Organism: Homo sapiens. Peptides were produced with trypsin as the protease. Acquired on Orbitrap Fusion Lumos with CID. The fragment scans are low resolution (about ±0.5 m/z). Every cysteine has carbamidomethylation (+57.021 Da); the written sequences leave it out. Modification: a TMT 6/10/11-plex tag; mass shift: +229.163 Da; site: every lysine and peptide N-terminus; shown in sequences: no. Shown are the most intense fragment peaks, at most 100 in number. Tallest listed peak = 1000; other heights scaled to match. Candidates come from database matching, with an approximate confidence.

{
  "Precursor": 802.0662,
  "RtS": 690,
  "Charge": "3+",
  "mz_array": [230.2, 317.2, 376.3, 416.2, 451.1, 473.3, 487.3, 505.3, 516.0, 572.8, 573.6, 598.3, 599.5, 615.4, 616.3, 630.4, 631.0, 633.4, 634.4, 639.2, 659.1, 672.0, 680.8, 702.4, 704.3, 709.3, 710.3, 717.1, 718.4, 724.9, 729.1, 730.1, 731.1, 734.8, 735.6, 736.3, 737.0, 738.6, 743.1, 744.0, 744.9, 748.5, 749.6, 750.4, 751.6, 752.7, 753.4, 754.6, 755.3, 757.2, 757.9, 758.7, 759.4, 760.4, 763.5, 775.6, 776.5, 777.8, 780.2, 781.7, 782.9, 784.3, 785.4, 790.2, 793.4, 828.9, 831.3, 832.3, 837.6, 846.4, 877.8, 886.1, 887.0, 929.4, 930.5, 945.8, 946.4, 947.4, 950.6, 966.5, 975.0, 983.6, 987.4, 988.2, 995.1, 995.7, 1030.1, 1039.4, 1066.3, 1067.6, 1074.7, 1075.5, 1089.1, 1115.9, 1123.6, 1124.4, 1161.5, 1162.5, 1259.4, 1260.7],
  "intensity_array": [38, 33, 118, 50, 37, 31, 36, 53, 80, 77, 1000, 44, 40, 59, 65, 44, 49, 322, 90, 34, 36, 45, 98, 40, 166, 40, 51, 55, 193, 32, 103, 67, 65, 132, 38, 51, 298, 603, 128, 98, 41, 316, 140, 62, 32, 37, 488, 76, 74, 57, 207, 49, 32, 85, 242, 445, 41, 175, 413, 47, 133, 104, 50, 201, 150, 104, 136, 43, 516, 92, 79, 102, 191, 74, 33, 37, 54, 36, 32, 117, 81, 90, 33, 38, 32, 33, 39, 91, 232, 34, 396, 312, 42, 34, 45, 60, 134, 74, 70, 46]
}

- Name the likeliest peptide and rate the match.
  SVAGKEDNTDT[+79.9663]DQEK
P(correct): 95%

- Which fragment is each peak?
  {"573.6": "b(7)^2+ or y(7)^2+", "738.6": "b(10)^2+", "837.6": "b(12)-H3PO4^2+", "780.2": "b(11)-H3PO4^2+", "633.4": "y(3)", "748.5": "y(4)", "749.6": "y(4) isotope", "831.3": "y(5)-H3PO4", "1161.5": "y(8)-H3PO4", "376.3": "y(1)", "828.9": "b(11)^2+", "680.8": "b(9)^2+", "634.4": "y(3) isotope", "516.0": "b(6)^2+", "929.4": "y(5)", "1162.5": "y(8)-H3PO4 isotope", "1259.4": "y(8)", "505.3": "y(2)", "832.3": "y(5)-H3PO4 isotope", "930.5": "y(5) isotope", "995.1": "y(13)^2+"}

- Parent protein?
  Kinesin-like protein KIF21A (KIF21A, Q7Z4S6), residues 571 to 585.